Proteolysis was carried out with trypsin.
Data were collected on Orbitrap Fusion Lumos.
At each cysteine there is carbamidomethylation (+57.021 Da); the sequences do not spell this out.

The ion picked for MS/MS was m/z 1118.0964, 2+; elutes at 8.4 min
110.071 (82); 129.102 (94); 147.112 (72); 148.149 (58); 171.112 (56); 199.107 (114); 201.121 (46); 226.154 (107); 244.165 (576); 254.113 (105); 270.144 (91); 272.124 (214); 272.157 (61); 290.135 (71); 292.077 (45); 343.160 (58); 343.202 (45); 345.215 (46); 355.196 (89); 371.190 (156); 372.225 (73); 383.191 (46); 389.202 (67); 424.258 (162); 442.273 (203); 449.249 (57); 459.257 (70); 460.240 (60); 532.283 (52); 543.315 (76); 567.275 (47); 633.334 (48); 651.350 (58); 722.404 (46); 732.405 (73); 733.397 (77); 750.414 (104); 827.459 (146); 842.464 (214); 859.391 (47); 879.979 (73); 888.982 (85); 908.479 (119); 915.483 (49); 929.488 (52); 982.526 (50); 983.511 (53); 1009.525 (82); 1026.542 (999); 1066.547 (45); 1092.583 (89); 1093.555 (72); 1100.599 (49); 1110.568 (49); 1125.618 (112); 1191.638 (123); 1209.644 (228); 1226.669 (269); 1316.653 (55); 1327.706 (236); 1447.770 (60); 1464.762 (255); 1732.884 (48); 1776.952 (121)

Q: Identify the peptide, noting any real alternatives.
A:
1. TSTVAPTIHTTVPSPTTTPTPK 99%

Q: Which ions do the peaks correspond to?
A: 110.071 immonium H, 129.102 y1-18, 147.112 y1, 171.112 int. VA, 199.107 int. PT, 201.121 int. TV, 226.154 y2-18, 244.165 y2, 270.144 int. APT, 272.124 b3-18, 272.157 int. TVA, 290.135 b3, 345.215 y3, 371.190 b4-18, 383.191 int. PSPT, 389.202 b4, 424.258 y4-18, 442.273 y4, 449.249 int. PTIH, 460.240 b5, 543.315 y5, 842.464 y8, 879.979 y17-17(2+), 908.479 b9, 915.483 y18-17(2+), 929.488 y9, 1009.525 b10, 1026.542 y10, 1092.583 b11-18, 1110.568 b11, 1125.618 y11, 1191.638 b12-18, 1209.644 b12, 1226.669 y12, 1327.706 y13, 1464.762 y14